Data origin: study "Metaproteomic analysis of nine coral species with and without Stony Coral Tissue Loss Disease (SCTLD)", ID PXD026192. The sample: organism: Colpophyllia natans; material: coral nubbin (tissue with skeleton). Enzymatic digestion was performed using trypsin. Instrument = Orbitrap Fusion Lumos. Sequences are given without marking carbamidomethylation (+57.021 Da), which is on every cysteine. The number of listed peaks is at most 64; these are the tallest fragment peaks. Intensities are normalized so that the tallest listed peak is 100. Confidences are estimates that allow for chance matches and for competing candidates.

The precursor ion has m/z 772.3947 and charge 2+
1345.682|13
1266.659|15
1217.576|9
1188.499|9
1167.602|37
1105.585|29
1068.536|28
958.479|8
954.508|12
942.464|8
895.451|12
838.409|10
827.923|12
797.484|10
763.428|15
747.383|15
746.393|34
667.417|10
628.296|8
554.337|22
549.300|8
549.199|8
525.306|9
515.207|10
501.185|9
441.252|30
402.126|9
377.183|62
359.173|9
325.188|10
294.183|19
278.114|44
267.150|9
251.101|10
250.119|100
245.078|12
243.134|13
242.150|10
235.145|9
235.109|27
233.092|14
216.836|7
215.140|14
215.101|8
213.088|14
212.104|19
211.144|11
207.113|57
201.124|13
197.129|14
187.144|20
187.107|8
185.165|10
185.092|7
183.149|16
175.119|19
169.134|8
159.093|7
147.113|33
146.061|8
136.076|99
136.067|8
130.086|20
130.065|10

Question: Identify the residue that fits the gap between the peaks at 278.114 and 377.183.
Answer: With a residue mass of 99.068, valine (V) matches the gap of 99.069.

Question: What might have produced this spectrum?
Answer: NYVVNDGDIIFFK
Reliability: confident, 99%

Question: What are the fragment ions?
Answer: 147.113 (y1) | 294.183 (y2) | 441.252 (y3) | 554.337 (y4) | 667.417 (y5) | 954.508 (y8) | 1068.536 (y9) | 1167.602 (y10) | 1266.659 (y11) | 278.114 (b2) | 377.183 (b3) | 130.086 (y1-NH3) | 359.173 (b3-H2O) | 250.119 (a2) | 402.126 (int NDGD) | 136.076 (immonium Y)

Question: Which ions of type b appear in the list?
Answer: b2 and b3.

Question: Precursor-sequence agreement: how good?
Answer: Error +1.9 ppm vs. calculated m/z 772.3932.

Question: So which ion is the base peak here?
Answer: m/z 250.119, ion a2, the first 2 residues (NY), charge 1+, minus CO.